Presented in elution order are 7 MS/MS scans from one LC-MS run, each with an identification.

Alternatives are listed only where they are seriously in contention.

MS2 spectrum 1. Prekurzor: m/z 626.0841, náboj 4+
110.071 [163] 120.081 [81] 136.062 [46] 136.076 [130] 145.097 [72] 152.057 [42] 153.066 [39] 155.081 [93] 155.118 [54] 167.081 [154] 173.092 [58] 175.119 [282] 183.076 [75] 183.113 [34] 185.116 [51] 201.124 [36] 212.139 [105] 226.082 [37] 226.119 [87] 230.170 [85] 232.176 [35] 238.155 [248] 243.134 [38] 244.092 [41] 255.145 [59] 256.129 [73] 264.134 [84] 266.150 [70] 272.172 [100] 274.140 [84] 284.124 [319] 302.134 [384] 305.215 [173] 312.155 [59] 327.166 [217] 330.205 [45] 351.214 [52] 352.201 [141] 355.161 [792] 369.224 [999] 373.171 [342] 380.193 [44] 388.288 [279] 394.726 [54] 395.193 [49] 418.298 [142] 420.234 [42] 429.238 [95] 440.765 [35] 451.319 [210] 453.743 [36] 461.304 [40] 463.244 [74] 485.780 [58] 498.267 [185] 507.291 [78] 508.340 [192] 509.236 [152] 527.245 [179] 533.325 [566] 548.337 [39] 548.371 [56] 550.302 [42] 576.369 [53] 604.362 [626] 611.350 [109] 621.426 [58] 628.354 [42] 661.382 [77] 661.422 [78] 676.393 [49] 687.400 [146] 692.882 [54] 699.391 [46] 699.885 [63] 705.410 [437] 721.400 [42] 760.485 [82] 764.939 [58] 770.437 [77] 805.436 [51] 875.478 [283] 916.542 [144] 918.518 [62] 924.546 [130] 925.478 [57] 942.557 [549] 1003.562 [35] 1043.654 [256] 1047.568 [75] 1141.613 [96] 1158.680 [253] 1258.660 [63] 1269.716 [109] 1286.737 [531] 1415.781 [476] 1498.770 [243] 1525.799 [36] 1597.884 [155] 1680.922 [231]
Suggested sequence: [+304.2071]-LN[+0.9840]ATTS[+79.9663]LEQDK[+304.2071]IEPPR
Est. probability: 90%
Ion assignments: y1 (175.119) | y2 (272.172) | y3 (369.224) | y3^2 (185.116) | y4 (498.267) | y5 (611.350) | y6 (1043.654) | y7 (1158.680) | y8 (1286.737) | y9 (1415.781) | y10^2 (764.939) | b1 (418.298) | b2 (533.325) | b3 (604.362) | b4 (705.410) | y2-NH3 (255.145) | y3-H2O (351.214) | y3-NH3 (352.201) | y8-NH3 (1269.716) | y9-H2O^2 (699.391) | y9-NH3^2 (699.885) | y11-H3PO4 (1597.884) | b4-H2O (687.400) | b6-H3PO4 (875.478) | a3 (576.369) | int AT-CO (145.097) | int AT-H2O (155.081) | int AT (173.092) | int LE (243.134) | int QD (244.092) | int ATT-H2O (256.129) | int ATT (274.140) | int DK[+304.2071] (548.337) | int DK[+304.2071]I (661.422) | int QDK[+304.2071] (676.393) | int EQDK[+304.2071] (805.436) | intact tag (305.215)

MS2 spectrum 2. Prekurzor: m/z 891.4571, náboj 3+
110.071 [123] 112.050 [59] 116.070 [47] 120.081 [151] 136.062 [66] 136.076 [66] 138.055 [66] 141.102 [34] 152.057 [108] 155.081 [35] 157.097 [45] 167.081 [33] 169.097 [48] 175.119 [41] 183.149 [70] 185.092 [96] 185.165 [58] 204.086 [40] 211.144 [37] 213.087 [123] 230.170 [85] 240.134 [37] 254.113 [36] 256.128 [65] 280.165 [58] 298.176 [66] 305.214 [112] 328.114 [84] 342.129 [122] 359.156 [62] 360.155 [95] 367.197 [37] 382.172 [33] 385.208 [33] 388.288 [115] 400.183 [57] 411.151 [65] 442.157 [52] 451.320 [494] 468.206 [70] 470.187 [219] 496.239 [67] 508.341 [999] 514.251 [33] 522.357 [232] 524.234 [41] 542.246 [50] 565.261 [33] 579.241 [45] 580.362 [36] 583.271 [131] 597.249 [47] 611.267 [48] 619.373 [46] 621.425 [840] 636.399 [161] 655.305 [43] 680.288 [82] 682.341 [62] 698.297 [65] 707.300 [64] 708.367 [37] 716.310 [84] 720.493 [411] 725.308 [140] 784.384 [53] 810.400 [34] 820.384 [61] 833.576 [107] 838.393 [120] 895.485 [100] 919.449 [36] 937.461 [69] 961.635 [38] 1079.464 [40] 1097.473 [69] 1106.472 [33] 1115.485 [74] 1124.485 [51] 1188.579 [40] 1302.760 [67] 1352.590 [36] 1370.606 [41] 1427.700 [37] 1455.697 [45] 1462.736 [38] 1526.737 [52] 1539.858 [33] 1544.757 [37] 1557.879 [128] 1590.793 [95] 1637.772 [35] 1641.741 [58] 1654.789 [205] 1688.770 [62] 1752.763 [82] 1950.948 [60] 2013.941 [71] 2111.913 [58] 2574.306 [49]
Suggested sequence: EDSPLSSPSSQPGTPDEQLVLGK[+304.2071]
Est. probability: 90%
Ion assignments: y1 (451.320) | y2 (508.341) | y3 (621.425) | y4 (720.493) | y5 (833.576) | y6 (961.635) | y9 (1302.760) | y12 (1557.879) | b5 (542.246) | b7 (716.310) | b11 (1115.485) | b14 (1370.606) | y12-H2O (1539.858) | b4-H2O (411.151) | b5-H2O (524.234) | b6-H2O (611.267) | b7-H2O (698.297) | b11-H2O (1097.473) | b14-H2O (1352.590) | a5 (514.251) | int PGT (256.128) | int SPL-H2O (280.165) | int SPL (298.176) | int PDE (342.129) | int SSPS (359.156) | int SPLS (385.208) | int PSSQ (400.183) | int PGTPD (468.206) | int PDEQ (470.187) | int PDEQL (583.271) | int PGTPDE (597.249) | int PDEQLV (682.341) | intact tag (305.214)

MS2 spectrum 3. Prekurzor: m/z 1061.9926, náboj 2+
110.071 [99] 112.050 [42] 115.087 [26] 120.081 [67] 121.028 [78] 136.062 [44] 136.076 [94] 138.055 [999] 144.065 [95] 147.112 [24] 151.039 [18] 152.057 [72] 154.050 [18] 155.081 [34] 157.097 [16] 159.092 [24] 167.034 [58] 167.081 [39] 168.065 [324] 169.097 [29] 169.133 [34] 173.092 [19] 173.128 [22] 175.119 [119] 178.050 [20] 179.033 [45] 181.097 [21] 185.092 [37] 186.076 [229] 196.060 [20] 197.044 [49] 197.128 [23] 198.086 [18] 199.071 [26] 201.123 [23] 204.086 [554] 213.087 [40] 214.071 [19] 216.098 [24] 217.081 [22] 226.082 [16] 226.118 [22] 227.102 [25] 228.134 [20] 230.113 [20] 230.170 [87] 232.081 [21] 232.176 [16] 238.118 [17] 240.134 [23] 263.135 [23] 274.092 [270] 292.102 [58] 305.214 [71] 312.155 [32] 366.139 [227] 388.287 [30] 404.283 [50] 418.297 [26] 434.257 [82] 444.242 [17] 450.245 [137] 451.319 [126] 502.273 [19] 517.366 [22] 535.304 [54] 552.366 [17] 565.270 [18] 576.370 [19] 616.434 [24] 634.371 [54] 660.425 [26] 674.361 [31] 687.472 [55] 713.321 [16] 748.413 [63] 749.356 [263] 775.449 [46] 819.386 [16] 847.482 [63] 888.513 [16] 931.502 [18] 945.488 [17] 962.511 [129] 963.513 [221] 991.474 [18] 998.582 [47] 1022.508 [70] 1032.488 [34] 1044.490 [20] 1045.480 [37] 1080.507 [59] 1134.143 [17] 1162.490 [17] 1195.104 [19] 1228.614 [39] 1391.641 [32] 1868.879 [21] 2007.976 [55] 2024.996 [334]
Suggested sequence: [+304.2071]-ETVNVDPFS[+79.9663]PSDQFR selected as M+1
Est. probability: 90%
Ion assignments: y1 (175.119) | y3 (450.245) | y4 (565.270) | y6 (749.356) | b1 (434.257) | b2 (535.304) | b3 (634.371) | b4 (748.413) | b5 (847.482) | b6 (962.511) | b6-NH3 (945.488) | imm F (120.081) | intact tag (305.214) | b6 13C (963.513)

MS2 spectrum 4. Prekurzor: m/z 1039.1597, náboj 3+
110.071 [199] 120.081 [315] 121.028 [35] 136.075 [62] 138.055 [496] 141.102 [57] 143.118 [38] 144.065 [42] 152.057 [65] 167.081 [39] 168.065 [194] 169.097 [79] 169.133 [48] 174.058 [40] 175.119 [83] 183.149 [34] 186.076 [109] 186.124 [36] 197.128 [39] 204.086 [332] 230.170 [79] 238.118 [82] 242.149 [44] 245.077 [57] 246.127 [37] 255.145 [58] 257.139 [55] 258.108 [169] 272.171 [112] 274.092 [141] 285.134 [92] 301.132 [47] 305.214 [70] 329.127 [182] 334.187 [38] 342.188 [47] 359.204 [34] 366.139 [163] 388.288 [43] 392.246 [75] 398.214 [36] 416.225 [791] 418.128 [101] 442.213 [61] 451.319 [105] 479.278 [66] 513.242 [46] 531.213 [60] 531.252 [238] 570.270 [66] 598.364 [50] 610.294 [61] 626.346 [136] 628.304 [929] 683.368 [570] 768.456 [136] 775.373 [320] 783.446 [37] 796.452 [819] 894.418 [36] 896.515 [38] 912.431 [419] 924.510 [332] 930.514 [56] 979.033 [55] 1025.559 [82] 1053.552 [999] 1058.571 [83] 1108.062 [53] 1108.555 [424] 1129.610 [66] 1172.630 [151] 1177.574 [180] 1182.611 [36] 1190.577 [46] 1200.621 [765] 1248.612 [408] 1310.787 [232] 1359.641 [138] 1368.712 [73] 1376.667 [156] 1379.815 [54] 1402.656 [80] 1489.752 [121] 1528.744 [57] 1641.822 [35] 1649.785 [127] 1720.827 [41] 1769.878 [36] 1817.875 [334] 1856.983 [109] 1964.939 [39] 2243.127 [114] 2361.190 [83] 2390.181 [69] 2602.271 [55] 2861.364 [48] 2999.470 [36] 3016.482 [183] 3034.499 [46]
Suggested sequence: [+304.2071]-SSFGIQEFPAC[+57.0215]IQAS[+79.9663]PVHFPN[+0.9840]GSPR
Est. probability: 90%
Ion assignments: y1 (175.119) | y2 (272.171) | y3 (359.204) | y4 (416.225) | y5 (531.252) | y6 (628.304) | y7 (775.373) | y8 (912.431) | y10 (1108.555) | b1 (392.246) | b2 (479.278) | b3 (626.346) | b4 (683.368) | b5 (796.452) | b6 (924.510) | b7 (1053.552) | b8 (1200.621) | b10 (1368.712) | b11 (1528.744) | b12 (1641.822) | b13 (1769.878) | y2-NH3 (255.145) | y4-H2O (398.214) | y5-H2O (513.242) | y6-H2O (610.294) | y8-H2O (894.418) | y11-H3PO4 (1177.574) | y12-H3PO4 (1248.612) | y13-H3PO4 (1376.667) | y14-H3PO4 (1489.752) | y15-H3PO4 (1649.785) | y16-H3PO4 (1720.827) | y17-H3PO4 (1817.875) | y18-H3PO4 (1964.939) | b8-H2O (1182.611) | b18-H3PO4 (2243.127) | b19-H3PO4 (2390.181) | b21-H3PO4 (2602.271) | a5 (768.456) | a6 (896.515) | a7 (1025.559) | a8 (1172.630) | int PA-CO (141.102) | int PA (169.097) | int PV-CO (169.133) | int PV (197.128) | int IQ (242.149) | int HF-CO (257.139) | int QE (258.108) | int HF (285.134) | int PAC[+57.0215] (329.127) | int PVH (334.187) | int PAC[+57.0215]I (442.213) | int PAC[+57.0215]IQ (570.270) | imm H (110.071) | imm F (120.081) | intact tag (305.214)

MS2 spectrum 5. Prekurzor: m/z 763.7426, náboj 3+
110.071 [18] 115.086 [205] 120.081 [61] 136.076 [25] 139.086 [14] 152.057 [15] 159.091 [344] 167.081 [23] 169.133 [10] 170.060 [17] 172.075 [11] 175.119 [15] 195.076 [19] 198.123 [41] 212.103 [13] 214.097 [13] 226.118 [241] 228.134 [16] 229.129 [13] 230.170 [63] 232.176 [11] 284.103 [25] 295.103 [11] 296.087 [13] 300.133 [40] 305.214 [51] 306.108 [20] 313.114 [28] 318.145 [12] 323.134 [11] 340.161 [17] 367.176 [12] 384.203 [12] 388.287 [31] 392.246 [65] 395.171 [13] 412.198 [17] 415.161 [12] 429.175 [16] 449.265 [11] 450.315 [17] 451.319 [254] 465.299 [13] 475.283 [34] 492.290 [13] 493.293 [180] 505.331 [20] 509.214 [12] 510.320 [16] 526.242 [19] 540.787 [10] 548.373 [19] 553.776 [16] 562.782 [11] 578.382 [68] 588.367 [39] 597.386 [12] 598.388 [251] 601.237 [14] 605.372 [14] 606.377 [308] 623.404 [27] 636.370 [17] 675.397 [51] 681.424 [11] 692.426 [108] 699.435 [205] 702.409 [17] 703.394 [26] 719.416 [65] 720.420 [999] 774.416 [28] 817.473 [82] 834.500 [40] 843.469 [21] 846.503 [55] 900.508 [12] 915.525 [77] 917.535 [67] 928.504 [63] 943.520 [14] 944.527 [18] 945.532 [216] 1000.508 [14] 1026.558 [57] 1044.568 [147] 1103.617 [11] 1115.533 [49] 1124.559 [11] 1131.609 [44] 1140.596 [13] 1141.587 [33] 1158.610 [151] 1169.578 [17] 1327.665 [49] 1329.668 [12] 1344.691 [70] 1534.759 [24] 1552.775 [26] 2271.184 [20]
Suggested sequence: [+304.2071]-STLNPQWNES[-18.0106]FTFK[+304.2071]
Est. probability: 90%
Ion assignments: y1 (451.319) | y2 (598.388) | y3 (699.435) | y4 (846.503) | y5 (915.525) | y6 (1044.568) | y7 (1158.610) | y8 (1344.691) | b1 (392.246) | b2 (493.293) | b3 (606.377) | b4 (720.420) | b5 (817.473) | b6 (945.532) | b7 (1131.609) | y3-H2O (681.424) | y5-H2O^2 (449.265) | y6-H2O (1026.558) | y7-H2O (1140.596) | y7-NH3 (1141.587) | y8-NH3 (1327.665) | y10-NH3 (1552.775) | b2-H2O (475.283) | b3-H2O (588.367) | b4-H2O (702.409) | b4-NH3 (703.394) | b6-NH3 (928.504) | a2 (465.299) | a3 (578.382) | a4 (692.426) | a6 (917.535) | a7 (1103.617) | int PQ-CO (198.123) | int NP (212.103) | int PQ (226.118) | int LN (228.134) | int NES[-18.0106]-H2O (295.103) | int S[-18.0106]FT-H2O (300.133) | int NES[-18.0106] (313.114) | int S[-18.0106]FT (318.145) | int NPQ (340.161) | int PQW (412.198) | int NPQW (526.242) | imm F (120.081) | imm W (159.091) | intact tag (305.214)

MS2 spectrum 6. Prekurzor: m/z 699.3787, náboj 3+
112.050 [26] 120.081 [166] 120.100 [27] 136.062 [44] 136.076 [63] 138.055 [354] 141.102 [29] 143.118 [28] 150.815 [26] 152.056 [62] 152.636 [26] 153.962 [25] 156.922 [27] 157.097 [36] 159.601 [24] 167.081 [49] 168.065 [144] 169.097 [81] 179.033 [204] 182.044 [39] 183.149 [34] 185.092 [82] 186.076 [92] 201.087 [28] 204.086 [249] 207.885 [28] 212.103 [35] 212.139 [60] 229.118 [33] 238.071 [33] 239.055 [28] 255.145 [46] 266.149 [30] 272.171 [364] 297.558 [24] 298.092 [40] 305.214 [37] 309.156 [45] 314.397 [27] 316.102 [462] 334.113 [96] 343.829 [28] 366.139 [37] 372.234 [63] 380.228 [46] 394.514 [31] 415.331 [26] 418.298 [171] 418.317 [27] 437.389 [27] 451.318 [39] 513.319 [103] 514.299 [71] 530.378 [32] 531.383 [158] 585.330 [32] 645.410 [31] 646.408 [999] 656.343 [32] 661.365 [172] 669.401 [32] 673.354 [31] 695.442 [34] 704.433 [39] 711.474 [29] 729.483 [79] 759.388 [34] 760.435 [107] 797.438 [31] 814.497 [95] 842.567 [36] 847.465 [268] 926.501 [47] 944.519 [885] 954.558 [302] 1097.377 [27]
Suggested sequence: [+304.2071]-ILDPAAS[+79.9663]VPSVFIEPR selected as M+1
Est. probability: 99%
Ion assignments: y2 (272.171) | y4 (514.299) | y5 (661.365) | y6 (760.435) | y7 (847.465) | y8 (944.519) | b1 (418.298) | b2 (531.383) | b3 (646.408) | b5 (814.497) | y2-NH3 (255.145) | y8-H2O (926.501) | b7-H3PO4 (954.558) | int PA-CO (141.102) | int PS-CO (157.097) | int PS-H2O (167.081) | int PA (169.097) | int PS (185.092) | int LD (229.118) | int PSVFIE (673.354) | imm F (120.081) | intact tag (305.214)

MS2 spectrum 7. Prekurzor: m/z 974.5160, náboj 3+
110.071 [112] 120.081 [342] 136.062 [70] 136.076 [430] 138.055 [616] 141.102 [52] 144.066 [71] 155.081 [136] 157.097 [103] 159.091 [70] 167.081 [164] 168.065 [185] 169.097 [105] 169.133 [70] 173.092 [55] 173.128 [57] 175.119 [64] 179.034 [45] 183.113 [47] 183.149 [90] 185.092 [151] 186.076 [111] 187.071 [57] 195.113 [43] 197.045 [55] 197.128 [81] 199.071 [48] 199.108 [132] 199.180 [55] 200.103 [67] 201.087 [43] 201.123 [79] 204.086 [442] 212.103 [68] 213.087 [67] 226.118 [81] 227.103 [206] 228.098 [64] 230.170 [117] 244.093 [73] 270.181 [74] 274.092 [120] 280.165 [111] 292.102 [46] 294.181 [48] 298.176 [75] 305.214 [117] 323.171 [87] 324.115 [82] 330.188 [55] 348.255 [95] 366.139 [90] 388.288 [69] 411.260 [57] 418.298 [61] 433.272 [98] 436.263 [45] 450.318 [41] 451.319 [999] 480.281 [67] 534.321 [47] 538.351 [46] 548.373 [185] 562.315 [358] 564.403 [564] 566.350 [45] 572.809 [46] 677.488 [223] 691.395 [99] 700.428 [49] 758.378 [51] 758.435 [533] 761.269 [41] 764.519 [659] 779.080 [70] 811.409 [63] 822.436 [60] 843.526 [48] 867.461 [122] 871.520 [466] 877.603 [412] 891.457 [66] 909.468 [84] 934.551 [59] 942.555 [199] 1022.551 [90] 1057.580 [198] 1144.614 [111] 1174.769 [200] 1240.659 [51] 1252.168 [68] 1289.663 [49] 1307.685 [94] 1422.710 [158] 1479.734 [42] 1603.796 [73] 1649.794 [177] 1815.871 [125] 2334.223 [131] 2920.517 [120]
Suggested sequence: [+304.2071]-QEPVIADSYN[+0.9840]GS[+79.9663]TPSILSLIK[+304.2071]
Est. probability: 90%
Ion assignments: y1 (451.319) | y2 (564.403) | y3 (677.488) | y4 (764.519) | y5 (877.603) | y8 (1174.769) | b1 (433.272) | b2 (562.315) | b4 (758.435) | b5 (871.520) | b6 (942.555) | b7 (1057.580) | b8 (1144.614) | b9 (1307.685) | b10 (1422.710) | b11 (1479.734) | b9-H2O (1289.663) | b13-H3PO4 (1649.794) | a2 (534.321) | a5 (843.526) | int PS-CO (157.097) | int PS-H2O (167.081) | int PV-CO (169.133) | int SI-CO (173.128) | int SI-H2O (183.113) | int PS (185.092) | int AD (187.071) | int PV (197.128) | int TP (199.108) | int SI (201.123) | int EP (227.103) | int PSI-H2O (280.165) | int PSI (298.176) | int PSIL (411.260) | imm Y (136.076) | intact tag (305.214)

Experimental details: The sample under study is from Rattus norvegicus. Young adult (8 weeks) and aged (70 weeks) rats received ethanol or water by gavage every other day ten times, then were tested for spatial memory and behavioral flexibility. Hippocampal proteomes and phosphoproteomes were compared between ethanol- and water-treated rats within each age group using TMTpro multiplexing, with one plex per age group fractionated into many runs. Experimental condition: material: hippocampus; time: young adult (8 weeks old at start); extract: phosphopeptide enrichment; tmt mix: ethanol gavage and water gavage rats; fraction: 10. Digestion was done with trypsin. Acquisition instrument: Q Exactive HF.